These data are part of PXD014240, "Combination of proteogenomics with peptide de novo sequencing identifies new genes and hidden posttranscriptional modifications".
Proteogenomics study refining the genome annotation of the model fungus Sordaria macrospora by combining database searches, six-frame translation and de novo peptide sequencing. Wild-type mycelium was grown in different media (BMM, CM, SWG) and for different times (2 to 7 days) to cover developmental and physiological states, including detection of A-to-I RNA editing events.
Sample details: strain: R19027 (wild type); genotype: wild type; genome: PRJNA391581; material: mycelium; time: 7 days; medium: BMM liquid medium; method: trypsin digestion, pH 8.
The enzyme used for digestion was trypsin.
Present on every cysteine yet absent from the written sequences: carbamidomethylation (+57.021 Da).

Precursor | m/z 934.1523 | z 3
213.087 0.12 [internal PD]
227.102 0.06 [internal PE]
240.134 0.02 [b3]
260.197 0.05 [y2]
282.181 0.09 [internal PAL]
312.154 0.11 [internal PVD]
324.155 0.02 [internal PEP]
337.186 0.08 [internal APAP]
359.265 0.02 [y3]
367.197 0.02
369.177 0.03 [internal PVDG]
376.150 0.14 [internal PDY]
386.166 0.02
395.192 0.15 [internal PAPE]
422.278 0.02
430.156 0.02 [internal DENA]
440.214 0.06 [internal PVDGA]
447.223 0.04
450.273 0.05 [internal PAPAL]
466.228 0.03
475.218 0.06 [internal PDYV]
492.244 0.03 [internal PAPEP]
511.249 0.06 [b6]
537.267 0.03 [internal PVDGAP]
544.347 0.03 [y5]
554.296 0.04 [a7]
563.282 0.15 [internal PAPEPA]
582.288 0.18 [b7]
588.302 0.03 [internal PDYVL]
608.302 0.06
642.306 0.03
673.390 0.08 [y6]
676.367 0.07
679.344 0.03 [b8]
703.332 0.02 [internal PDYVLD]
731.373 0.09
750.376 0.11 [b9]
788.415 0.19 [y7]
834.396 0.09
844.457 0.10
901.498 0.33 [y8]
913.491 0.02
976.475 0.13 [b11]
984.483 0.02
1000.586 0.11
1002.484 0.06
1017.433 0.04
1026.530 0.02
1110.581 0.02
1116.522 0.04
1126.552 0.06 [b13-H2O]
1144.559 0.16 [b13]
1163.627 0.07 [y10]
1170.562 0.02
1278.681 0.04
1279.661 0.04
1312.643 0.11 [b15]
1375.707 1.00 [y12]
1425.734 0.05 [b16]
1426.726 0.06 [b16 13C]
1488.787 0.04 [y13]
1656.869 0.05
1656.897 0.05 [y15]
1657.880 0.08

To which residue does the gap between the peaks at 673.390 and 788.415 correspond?
The gap comes to 115.025. The residue that fits is aspartate (D), residue mass 115.027.

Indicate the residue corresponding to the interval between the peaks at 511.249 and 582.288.
They sit 71.039 apart, and that matches alanine (A) (residue mass 71.037).

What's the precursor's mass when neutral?
In daltons, 2799.435, from (m/z − 1.00728) × 3.

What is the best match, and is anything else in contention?
AAPVDGAPAPEPAPALPDYVLDENAVLK
Confidence: high, 99%